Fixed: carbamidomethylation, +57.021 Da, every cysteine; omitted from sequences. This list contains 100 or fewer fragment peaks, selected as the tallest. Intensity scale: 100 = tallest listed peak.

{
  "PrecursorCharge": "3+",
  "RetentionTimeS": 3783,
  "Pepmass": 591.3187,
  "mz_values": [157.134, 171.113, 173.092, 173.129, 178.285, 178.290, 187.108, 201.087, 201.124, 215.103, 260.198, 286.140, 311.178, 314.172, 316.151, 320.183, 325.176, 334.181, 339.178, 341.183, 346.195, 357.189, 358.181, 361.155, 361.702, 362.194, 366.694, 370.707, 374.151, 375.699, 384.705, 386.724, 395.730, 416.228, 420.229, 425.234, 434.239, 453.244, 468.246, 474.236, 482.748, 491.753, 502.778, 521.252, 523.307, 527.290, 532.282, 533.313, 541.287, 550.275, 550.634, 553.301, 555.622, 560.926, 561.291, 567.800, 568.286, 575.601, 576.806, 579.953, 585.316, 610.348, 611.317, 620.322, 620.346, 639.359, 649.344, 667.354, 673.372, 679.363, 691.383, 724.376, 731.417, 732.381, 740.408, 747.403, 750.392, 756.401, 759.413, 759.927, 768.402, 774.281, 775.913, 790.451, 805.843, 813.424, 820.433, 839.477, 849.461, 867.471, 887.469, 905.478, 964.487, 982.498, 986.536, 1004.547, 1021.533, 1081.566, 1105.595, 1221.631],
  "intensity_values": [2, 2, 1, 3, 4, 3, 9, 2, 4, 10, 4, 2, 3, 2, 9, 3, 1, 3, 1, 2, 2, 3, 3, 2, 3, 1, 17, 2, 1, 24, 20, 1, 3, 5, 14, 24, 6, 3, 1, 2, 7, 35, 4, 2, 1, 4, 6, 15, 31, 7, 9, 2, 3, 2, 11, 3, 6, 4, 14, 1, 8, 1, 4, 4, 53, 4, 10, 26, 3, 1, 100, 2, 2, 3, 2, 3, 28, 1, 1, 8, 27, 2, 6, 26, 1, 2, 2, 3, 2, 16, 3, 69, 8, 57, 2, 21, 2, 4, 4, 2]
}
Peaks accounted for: 260.198 is y2 +LK; 420.229 is y3 +C; 533.313 is y4 +L; 620.346 is y5 +S; 691.383 is y6 +A; 346.195 is y6^2; 790.451 is y7 +V; 395.730 is y7^2; 905.478 is y8 +D; 453.244 is y8^2; 1004.547 is y9 +V; 502.778 is y9^2; 1105.595 is y10 +T; 553.301 is y10^2; 201.087 is b2 +EA; 357.189 is b3 +R; 568.286 is b5 +PN; 667.354 is b6 +V; 334.181 is b6^2; 768.402 is b7 +T; 384.705 is b7^2; 867.471 is b8 +V; 434.239 is b8^2; 982.498 is b9 +D; 491.753 is b9^2; 1081.566 is b10 +V; 541.287 is b10^2; 576.806 is b11^2 +A; 620.322 is b12^2 +S; 813.424 is b15^2 +LCL; 673.372 is y6-18; 386.724 is y7-18^2; 887.469 is y8-18; 986.536 is y9-18; 339.178 is b3-18; 550.275 is b5-18; 649.344 is b6-18; 325.176 is b6-18^2; 750.392 is b7-18; 375.699 is b7-18^2; 849.461 is b8-18; 425.234 is b8-18^2; 964.487 is b9-18; 482.748 is b9-18^2; 532.282 is b10-18^2; 567.800 is b11-18^2; 1221.631 is b12-18; 611.317 is b12-18^2; 173.092 is a2; 639.359 is a6; 740.408 is a7; 839.477 is a8; 585.316 is p-18^3; 171.113 is int(VA); 173.129 is int(VT-28); 187.108 is int(VD-28); 201.124 is int(VT); 215.103 is int(VD); 286.140 is int(DVA); 314.172 is int(VDV); 316.151 is int(TVD); 361.155 is int(SLC); 474.236 is int(SLCL)
Best candidate: EARPNVTVDVASLCLK (0.99)
Modifications: only the fixed ones; Elemental formula: C75H130N22O25S; Error: +2.5 ppm; Matched intensity: 86%; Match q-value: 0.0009; Protein: Gamma-glutamyl phosphate reductase (proA, Q8X7N4); Location: 120-135; Peptide ends: one end was not made by the enzyme

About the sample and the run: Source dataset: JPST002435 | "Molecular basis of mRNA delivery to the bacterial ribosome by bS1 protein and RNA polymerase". Taxonomy: Escherichia coli. Sample details: fraction: peptide SEC fraction 10. The proteins underwent trypsin digestion. Spectra were acquired by HCD fragmentation; the instrument was Orbitrap Fusion Lumos.